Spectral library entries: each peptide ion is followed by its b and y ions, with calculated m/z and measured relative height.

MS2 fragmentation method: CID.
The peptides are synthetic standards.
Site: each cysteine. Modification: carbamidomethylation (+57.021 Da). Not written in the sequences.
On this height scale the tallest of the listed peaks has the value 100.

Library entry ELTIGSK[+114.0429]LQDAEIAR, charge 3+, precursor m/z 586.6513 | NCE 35
mz[243.134]=3 = b(2);
mz[244.645]=2 = y(4)^2+;
mz[246.156]=4 = y(2);
mz[337.677]=2 = y(6)^2+;
mz[344.182]=2 = b(3);
mz[359.240]=9 = y(3);
mz[401.706]=9 = y(7)^2+;
mz[422.232]=2 = b(7)^2+;
mz[457.266]=2 = b(4);
mz[458.248]=9 = y(8)^2+;
mz[478.774]=3 = b(8)^2+;
mz[488.283]=16 = y(4);
mz[514.287]=2 = b(5);
mz[542.803]=4 = b(9)^2+;
mz[559.320]=13 = y(5);
mz[579.317]=3 = y(9)^2+;
mz[600.317]=3 = b(10)^2+;
mz[601.319]=2 = b(6);
mz[622.833]=6 = y(10)^2+;
mz[635.836]=2 = b(11)^2+;
mz[651.344]=100 = y(11)^2+;
mz[674.347]=23 = y(6);
mz[700.357]=2 = b(12)^2+;
mz[707.886]=10 = y(12)^2+;
mz[756.899]=2 = b(13)^2+;
mz[758.410]=35 = y(13)^2+;
mz[802.405]=9 = y(7);
mz[843.457]=1 = b(7);
mz[915.489]=1 = y(8);
mz[956.541]=1 = b(8)

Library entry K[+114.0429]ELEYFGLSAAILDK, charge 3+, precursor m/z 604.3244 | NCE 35
mz[262.140]=14 = y(2);
mz[359.211]=7 = y(7)^2+;
mz[372.188]=2 = b(2);
mz[375.224]=23 = y(3);
mz[389.193]=2 = b(5)^2+;
mz[415.753]=7 = y(8)^2+;
mz[444.263]=9 = y(9)^2+;
mz[462.727]=25 = b(6)^2+;
mz[485.272]=3 = b(3);
mz[488.308]=31 = y(4);
mz[491.237]=20 = b(7)^2+;
mz[517.798]=16 = y(10)^2+;
mz[547.779]=100 = b(8)^2+;
mz[559.345]=54 = y(5);
mz[591.295]=58 = b(9)^2+;
mz[614.314]=6 = b(4);
mz[626.814]=23 = b(10)^2+;
mz[630.382]=50 = y(6);
mz[662.333]=43 = b(11)^2+;
mz[663.851]=4 = y(12)^2+;
mz[717.414]=95 = y(7);
mz[718.875]=49 = b(12)^2+;
mz[720.393]=4 = y(13)^2+;
mz[775.417]=35 = b(13)^2+;
mz[777.378]=23 = b(5);
mz[830.498]=8 = y(8);
mz[832.930]=21 = b(14)^2+;
mz[887.520]=21 = y(9);
mz[924.446]=17 = b(6);
mz[981.468]=16 = b(7);
mz[1034.588]=1 = y(10);
mz[1094.552]=5 = b(8)

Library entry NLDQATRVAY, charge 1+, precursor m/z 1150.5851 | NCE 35
mz[508.288]=2 = y(4);
mz[542.257]=3 = b(5);
mz[609.336]=2 = y(5);
mz[680.373]=3 = y(6);
mz[799.406]=10 = b(7);
mz[808.431]=100 = y(7);
mz[898.474]=4 = b(8);
mz[923.458]=8 = y(8);
mz[969.511]=16 = b(9);
mz[1036.542]=1 = y(9)

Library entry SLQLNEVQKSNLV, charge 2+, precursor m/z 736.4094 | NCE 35
mz[231.170]=1 = y(2);
mz[329.182]=2 = b(3);
mz[432.245]=1 = y(4);
mz[442.266]=1 = b(4);
mz[520.790]=3 = b(9)^2+;
mz[556.309]=2 = b(5);
mz[560.340]=7 = y(5);
mz[564.306]=5 = b(10)^2+;
mz[621.328]=34 = b(11)^2+;
mz[636.351]=4 = y(11)^2+;
mz[677.870]=100 = b(12)^2+;
mz[685.352]=4 = b(6);
mz[688.399]=10 = y(6);
mz[692.893]=1 = y(12)^2+;
mz[784.420]=4 = b(7);
mz[787.467]=3 = y(7);
mz[912.479]=6 = b(8);
mz[916.510]=2 = y(8);
mz[1030.553]=3 = y(9);
mz[1040.573]=6 = b(9);
mz[1127.605]=5 = b(10);
mz[1143.637]=2 = y(10);
mz[1241.648]=8 = b(11)

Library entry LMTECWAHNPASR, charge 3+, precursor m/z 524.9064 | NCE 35
mz[245.132]=5 = b(2);
mz[341.175]=1 = y(6)^2+;
mz[376.694]=1 = y(7)^2+;
mz[430.241]=3 = y(4);
mz[469.733]=1 = y(8)^2+;
mz[544.284]=1 = y(5);
mz[549.749]=5 = y(9)^2+;
mz[572.239]=1 = b(9)^2+;
mz[614.270]=6 = y(10)^2+;
mz[656.284]=2 = b(11)^2+;
mz[664.794]=100 = y(11)^2+;
mz[730.314]=9 = y(12)^2+

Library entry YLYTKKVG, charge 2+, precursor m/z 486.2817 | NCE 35
mz[175.108]=4 = y(2);
mz[277.155]=31 = b(2);
mz[303.203]=7 = y(3);
mz[348.208]=38 = y(6)^2+;
mz[404.750]=20 = y(7)^2+;
mz[431.298]=8 = y(4);
mz[440.218]=16 = b(3);
mz[448.766]=33 = b(7)^2+;
mz[532.345]=24 = y(5);
mz[541.266]=3 = b(4);
mz[669.361]=2 = b(5);
mz[695.409]=100 = y(6);
mz[797.456]=8 = b(6);
mz[808.493]=5 = y(7)

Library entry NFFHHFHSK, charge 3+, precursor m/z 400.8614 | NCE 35
mz[234.145]=27 = y(2);
mz[262.119]=10 = b(2);
mz[328.169]=5 = y(5)^2+;
mz[342.156]=2 = b(5)^2+;
mz[371.204]=2 = y(3);
mz[470.233]=100 = y(7)^2+;
mz[484.220]=2 = b(7)^2+;
mz[518.272]=3 = y(4);
mz[527.736]=3 = b(8)^2+;
mz[543.767]=29 = y(8)^2+;
mz[655.331]=3 = y(5)

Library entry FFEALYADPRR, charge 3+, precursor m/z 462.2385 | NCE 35
mz[214.640]=11 = y(3)^2+;
mz[295.144]=11 = b(2);
mz[389.204]=4 = y(6)^2+;
mz[424.187]=2 = b(3);
mz[428.273]=3 = y(3);
mz[445.746]=4 = y(7)^2+;
mz[481.264]=12 = y(8)^2+;
mz[545.786]=100 = y(9)^2+;
mz[619.320]=9 = y(10)^2+;
mz[957.435]=2 = b(8)

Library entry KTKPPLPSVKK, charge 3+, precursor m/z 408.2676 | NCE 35
mz[147.113]=12 = y(1);
mz[230.150]=9 = b(2);
mz[276.679]=9 = b(5)^2+;
mz[279.684]=48 = y(5)^2+;
mz[333.221]=58 = b(6)^2+;
mz[358.245]=6 = b(3);
mz[374.276]=6 = y(3);
mz[381.747]=6 = b(7)^2+;
mz[384.753]=9 = y(7)^2+;
mz[433.279]=24 = y(8)^2+;
mz[455.298]=3 = b(4);
mz[461.308]=9 = y(4);
mz[474.797]=9 = b(9)^2+;
mz[497.326]=6 = y(9)^2+;
mz[538.845]=52 = b(10)^2+;
mz[547.850]=100 = y(10)^2+;
mz[558.361]=85 = y(5);
mz[665.434]=21 = b(6);
mz[865.551]=9 = y(8);
mz[948.588]=6 = b(9)

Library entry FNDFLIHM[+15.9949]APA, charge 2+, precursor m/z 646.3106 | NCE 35
mz[187.108]=12 = y(2);
mz[258.145]=1 = y(3);
mz[262.119]=5 = b(2);
mz[377.146]=6 = b(3);
mz[405.180]=2 = y(4);
mz[458.241]=1 = y(8)^2+;
mz[515.755]=2 = y(9)^2+;
mz[517.742]=2 = b(8)^2+;
mz[524.214]=6 = b(4);
mz[542.239]=35 = y(5);
mz[553.260]=12 = b(9)^2+;
mz[572.776]=3 = y(10)^2+;
mz[601.787]=16 = b(10)^2+;
mz[637.298]=22 = b(5);
mz[655.323]=8 = y(6);
mz[750.382]=12 = b(6);
mz[768.407]=12 = y(7);
mz[887.441]=5 = b(7);
mz[915.476]=9 = y(8);
mz[1030.503]=13 = y(9);
mz[1034.476]=4 = b(8);
mz[1105.514]=100 = b(9)